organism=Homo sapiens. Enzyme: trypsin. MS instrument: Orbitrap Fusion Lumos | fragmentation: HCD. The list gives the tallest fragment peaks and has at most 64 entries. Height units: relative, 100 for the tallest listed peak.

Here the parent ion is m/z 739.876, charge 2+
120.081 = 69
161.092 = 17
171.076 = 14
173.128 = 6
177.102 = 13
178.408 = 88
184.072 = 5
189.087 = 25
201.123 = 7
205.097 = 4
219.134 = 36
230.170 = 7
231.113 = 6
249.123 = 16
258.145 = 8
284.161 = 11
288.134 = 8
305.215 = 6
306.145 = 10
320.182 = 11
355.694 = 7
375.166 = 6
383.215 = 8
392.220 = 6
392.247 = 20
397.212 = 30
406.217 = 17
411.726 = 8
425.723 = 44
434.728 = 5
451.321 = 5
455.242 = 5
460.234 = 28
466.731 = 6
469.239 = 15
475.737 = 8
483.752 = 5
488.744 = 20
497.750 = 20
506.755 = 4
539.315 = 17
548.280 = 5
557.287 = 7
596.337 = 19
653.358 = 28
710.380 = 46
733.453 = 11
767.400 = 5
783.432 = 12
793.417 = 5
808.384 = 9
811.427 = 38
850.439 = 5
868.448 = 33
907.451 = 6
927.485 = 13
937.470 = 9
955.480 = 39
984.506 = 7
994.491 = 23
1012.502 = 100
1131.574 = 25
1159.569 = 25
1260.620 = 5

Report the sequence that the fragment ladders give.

With a charge of 2+, the precursor at m/z 739.876 amounts to 1477.737 Da as a neutral molecule.

For the b series, read from the N-terminus and start from a proton (1.007):
b1 392.247: +391.240 = S with the terminal +304.21
b2 539.315: +147.068 = F
b3 596.337: +57.022 = G
b4 653.358: +57.021 = G
b5 710.380: +57.022 = G
b6 811.427: +101.047 = T
b7 868.448: +57.021 = G
b8 955.480: +87.032 = S
b9 1012.502: +57.022 = G
b10 1159.569: +147.067 = F
b11 1260.620: +101.051 = T
Difference between MH+ less water and the last b ion: 200.11 = perhaps L/I + S, or T + V (order unknown)

Together the steps give (+304.21)-SFGGGTGSGFT[200.11 Da], with each open stretch written as its mass.

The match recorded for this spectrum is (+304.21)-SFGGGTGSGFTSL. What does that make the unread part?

200.11: SL, 200.116 by calculation
Its calculated mass is 1477.737 Da, and the precursor gives 1477.737.

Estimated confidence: 99%
Labelled peaks: 120.081 (imm. F), 161.092 (int. TS-CO), 171.076 (int. TS-H2O), 177.102 (int. FG-CO), 189.087 (int. TS), 201.123 (y2-H2O), 205.097 (int. FG), 219.134 (y2), 231.113 (int. FT-H2O), 249.123 (int. FT), 288.134 (int. GFT-H2O), 305.215 (tag ion), 306.145 (int. GFT), 320.182 (y3), 392.247 (b1), 539.315 (b2), 596.337 (b3), 653.358 (b4), 710.380 (b5), 783.432 (a6), 793.417 (b6-H2O), 808.384 (y9-H2O), 811.427 (b6), 850.439 (b7-H2O), 868.448 (b7), 927.485 (a8), 937.470 (b8-H2O), 955.480 (b8), 984.506 (a9), 994.491 (b9-H2O), 1012.502 (b9), 1131.574 (a10), 1159.569 (b10), 1260.620 (b11)